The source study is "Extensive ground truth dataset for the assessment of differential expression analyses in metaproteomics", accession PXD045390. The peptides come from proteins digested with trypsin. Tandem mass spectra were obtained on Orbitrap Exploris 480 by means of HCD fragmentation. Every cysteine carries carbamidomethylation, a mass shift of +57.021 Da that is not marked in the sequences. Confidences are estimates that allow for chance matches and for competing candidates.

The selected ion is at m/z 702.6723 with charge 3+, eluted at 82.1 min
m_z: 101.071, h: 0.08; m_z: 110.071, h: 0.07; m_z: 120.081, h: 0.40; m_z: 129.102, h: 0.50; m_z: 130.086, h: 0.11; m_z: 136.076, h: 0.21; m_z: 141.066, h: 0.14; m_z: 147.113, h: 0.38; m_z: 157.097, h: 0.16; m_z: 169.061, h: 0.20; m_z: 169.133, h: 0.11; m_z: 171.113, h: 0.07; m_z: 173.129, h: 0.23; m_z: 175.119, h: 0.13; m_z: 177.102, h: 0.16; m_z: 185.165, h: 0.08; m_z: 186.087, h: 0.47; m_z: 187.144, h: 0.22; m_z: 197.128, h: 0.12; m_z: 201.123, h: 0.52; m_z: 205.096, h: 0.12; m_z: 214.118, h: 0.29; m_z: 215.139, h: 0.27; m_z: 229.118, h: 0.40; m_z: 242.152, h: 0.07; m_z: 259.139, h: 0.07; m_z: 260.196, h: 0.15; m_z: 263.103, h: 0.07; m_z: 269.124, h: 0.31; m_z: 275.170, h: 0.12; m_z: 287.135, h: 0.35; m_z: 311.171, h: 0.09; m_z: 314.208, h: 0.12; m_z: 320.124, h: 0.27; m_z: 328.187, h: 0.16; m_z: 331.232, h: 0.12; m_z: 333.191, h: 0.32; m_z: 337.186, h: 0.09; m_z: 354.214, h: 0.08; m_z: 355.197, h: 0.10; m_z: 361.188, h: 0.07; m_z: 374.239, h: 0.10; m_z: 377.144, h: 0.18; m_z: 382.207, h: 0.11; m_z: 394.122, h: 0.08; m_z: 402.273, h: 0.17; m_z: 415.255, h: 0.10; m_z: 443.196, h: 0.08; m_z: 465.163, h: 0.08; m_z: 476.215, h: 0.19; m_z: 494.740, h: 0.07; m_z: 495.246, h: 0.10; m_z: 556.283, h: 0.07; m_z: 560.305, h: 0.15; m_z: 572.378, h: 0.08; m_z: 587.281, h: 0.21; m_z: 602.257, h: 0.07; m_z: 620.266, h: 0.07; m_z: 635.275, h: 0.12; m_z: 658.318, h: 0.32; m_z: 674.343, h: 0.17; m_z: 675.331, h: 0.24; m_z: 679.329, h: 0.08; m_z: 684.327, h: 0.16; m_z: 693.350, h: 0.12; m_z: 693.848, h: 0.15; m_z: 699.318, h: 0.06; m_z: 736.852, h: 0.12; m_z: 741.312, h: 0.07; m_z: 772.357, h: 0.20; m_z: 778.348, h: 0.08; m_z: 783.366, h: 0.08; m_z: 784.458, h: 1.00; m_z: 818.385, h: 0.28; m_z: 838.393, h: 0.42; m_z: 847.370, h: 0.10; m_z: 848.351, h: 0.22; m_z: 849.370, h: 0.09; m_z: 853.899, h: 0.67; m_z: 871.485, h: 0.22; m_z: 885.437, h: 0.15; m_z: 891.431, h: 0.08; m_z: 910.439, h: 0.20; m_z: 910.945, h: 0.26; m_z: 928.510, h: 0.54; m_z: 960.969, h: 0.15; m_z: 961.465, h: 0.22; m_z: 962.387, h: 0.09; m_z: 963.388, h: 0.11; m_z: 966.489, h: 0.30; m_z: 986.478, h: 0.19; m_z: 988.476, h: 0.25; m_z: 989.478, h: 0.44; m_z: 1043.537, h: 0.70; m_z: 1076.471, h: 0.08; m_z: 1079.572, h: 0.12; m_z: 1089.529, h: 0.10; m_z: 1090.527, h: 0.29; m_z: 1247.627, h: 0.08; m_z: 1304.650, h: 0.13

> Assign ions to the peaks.
147.113  y(1) +K
275.170  y(3) +GA
374.239  y(4) +V
560.305  y(6) +GE
675.331  y(7) +N[+0.9840]
838.393  y(8) +Y
966.489  y(9) +K
1079.572  y(10) +I
679.329  y(12)++ +DY
736.852  y(13)++ +D
818.385  y(14)++ +Y
853.899  y(15)++ +A
910.439  y(16)++ +I
960.969  y(17)++ +T
186.087  b(2) +AN
287.135  b(3) +T
129.102  y(1)-H2O
130.086  y(1)-NH3
201.123  y(2)-NH3
169.061  b(2)-NH3
269.124  b(3)-H2O
382.207  b(4)-H2O
259.139  a(3)
394.122  internal YDD
465.163  internal AYDD
136.076  immonium Y
910.945  y(16)++ isotope
961.465  y(17)++ isotope

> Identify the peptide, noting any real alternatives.
ANTIAYDDYIKYN[+0.9840]GEVGAK (98%)

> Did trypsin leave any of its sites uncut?
The chain stayed uncut after K11, which makes 1.

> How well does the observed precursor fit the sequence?
A theoretical m/z of 702.6724 puts the error at -0.1 ppm.

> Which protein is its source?
Ribosome-binding ATPase YchF (ychF, Q1MDL0, Rhizobium johnstonii), residues 327 to 345 (not unique: other genes encoding it, 1).